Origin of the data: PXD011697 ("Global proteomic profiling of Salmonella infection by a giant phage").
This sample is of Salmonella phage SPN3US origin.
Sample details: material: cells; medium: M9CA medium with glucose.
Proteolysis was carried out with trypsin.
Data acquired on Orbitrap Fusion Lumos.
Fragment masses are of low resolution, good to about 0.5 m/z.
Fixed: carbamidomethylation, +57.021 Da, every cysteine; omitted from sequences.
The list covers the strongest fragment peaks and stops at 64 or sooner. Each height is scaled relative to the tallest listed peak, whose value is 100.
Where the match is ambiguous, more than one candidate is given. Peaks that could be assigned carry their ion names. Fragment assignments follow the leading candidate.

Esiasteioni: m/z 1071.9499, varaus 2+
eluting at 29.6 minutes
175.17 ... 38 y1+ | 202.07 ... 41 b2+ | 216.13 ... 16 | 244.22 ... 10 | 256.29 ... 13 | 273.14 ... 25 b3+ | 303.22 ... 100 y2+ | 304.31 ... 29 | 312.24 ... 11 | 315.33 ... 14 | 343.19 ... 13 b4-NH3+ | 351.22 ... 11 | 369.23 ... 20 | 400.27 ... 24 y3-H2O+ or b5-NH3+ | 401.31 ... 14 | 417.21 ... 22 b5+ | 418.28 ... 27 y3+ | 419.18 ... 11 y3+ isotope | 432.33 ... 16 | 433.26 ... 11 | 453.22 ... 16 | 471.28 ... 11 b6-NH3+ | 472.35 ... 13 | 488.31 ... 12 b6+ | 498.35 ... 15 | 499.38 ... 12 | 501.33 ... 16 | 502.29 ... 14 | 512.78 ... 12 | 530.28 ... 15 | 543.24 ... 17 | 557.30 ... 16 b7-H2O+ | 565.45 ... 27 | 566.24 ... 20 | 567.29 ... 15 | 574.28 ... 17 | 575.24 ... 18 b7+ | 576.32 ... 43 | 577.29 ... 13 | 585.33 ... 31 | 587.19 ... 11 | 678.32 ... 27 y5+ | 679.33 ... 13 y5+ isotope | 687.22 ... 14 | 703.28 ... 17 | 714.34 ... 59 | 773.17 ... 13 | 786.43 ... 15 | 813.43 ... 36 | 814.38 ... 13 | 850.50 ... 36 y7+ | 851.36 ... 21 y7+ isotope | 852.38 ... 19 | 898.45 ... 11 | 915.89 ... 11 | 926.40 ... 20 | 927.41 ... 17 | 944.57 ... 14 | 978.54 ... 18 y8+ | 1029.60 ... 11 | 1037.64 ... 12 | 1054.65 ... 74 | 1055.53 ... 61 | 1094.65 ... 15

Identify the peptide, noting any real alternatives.
SNASGASNTSSSNQGDIM(ox)DQR
Estimated probability: 99%

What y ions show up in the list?
y1, y2, y3, y5, y7 and y8.

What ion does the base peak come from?
The ion at m/z 303.22 is y2+, corresponding to the last 2 residues (QR), charge 1+.

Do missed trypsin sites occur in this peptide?
Zero.

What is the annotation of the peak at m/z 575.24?
Ion b7+ is the peak at m/z 575.24: the first 7 residues (SNASGAS), charge 1+.